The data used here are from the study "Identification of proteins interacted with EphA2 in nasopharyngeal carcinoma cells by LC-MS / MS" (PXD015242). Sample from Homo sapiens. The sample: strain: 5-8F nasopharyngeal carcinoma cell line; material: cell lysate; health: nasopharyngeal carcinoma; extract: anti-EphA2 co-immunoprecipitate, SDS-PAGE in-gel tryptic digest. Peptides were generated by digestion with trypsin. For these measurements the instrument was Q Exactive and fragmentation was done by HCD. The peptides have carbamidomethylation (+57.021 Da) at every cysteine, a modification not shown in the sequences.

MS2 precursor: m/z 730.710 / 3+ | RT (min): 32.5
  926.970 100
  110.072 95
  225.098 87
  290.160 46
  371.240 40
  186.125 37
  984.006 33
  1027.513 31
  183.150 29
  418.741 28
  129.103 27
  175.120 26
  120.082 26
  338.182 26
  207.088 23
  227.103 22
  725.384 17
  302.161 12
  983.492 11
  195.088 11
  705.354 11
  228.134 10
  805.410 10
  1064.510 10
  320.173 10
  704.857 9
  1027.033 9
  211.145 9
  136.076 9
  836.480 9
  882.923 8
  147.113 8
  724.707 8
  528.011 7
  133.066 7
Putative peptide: HSLPFSLPSQMEPRPDVPR (prob. 90%)
Mods: none
Elemental formula: C97H152N28O28S
Cleavages seen: 7 of 18
Protein: E3 ubiquitin-protein ligase CBL (CBL, P22681)
Location: 618-636
Ions assigned:
  926.970 100 [y16^2]
  110.072 95 [imm H]
  225.098 87 [b2]
  290.160 46 [?]
  371.240 40 [y3]
  186.125 37 [y3^2]
  984.006 33 [?]
  1027.513 31 [?]
  183.150 29 [internal-LP-CO]
  418.741 28 [y7^2]
  129.103 27 [?]
  175.120 26 [y1]
  120.082 26 [imm F]
  338.182 26 [b3]
  207.088 23 [b2-H2O]
  227.103 22 [internal-EP]
  725.384 17 [?]
  302.161 12 [?]
  983.492 11 [?]
  195.088 11 [?]
  705.354 11 [y12^2+i]
  228.134 10 [?]
  805.410 10 [?]
  1064.510 10 [?]
  320.173 10 [b3-H2O]
  704.857 9 [y12^2]
  1027.033 9 [y18^2]
  211.145 9 [internal-LP]
  136.076 9 [?]
  836.480 9 [y7]
  882.923 8 [?]
  147.113 8 [?]
  724.707 8 [precursor-H2O^3]
  528.011 7 [?]
  133.066 7 [?]